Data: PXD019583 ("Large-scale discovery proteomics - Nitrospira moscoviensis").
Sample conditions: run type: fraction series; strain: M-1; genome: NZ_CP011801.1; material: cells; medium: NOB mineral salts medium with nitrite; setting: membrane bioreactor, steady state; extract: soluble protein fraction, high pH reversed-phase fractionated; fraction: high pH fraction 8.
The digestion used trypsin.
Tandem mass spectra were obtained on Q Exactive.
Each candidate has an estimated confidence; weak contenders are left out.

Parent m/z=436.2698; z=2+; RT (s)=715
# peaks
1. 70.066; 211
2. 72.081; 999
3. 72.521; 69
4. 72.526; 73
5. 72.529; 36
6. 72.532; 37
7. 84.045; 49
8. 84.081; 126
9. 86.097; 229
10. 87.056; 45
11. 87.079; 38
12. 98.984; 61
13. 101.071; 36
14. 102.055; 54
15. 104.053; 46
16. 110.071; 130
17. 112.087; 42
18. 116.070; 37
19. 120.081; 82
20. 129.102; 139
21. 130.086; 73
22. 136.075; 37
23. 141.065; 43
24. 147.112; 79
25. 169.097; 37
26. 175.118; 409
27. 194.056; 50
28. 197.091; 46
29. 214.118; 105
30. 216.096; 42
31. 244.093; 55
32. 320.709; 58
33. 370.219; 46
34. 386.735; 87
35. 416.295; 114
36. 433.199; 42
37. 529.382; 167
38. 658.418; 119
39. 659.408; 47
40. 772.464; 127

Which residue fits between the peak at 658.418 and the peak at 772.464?
Subtraction gives 114.046, which matches the residue mass of asparagine (N) (114.043).

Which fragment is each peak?
y1 (175.118) | y3 (416.295) | y4 (529.382) | y5 (658.418) | y6 (772.464) | y6(2+) (386.735) | b2 (214.118) | y5-H2O(2+) (320.709) | b2-NH3 (197.091) | internal-NE-CO (216.096) | internal-NE (244.093) | V immonium (72.081) | E-H2O immonium (84.045) | K-NH3 immonium (84.081) | L/I immonium (86.097) | N immonium (87.056) | E immonium (102.055) | R-NH3 immonium (112.087)

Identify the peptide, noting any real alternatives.
VNELLKR (firm, 99%)